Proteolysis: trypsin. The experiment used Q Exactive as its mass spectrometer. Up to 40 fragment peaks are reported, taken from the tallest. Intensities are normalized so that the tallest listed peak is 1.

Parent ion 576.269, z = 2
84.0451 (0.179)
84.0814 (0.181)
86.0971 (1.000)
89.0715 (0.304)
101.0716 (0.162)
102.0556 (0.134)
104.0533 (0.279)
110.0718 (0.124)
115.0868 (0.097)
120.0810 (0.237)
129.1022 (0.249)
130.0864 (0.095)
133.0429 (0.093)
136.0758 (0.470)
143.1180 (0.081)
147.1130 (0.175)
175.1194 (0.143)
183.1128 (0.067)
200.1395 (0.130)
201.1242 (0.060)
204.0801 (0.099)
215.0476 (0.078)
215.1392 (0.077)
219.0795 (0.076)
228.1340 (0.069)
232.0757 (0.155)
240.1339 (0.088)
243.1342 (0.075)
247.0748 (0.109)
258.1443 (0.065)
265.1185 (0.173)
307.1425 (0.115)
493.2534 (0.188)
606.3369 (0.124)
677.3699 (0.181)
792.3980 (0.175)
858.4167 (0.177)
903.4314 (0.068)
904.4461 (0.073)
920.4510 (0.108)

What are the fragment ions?
175.12,y1 +R
493.25,y4 +GNF
606.34,y5 +L
677.37,y6 +A
792.40,y7 +D
920.45,y8 +Q
232.08,b2 +AC[+57.0215]
903.43,y8-17
204.08,a2
84.05,immonium Q-17
86.10,immonium L/I
101.07,immonium Q
120.08,immonium F
133.04,immonium C(cam)

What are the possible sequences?
AC[+57.0215]QDALGNFR, secure, 99%

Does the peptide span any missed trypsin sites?
None.

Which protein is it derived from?
Uncharacterized protein (PANT1444_LOCUS19102, A0A7S0I0U9), residues 15 to 24 (not unique: other genes encoding it, 1).

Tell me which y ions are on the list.
y1, y4, y5, y6, y7 and y8.

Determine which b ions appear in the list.
b2.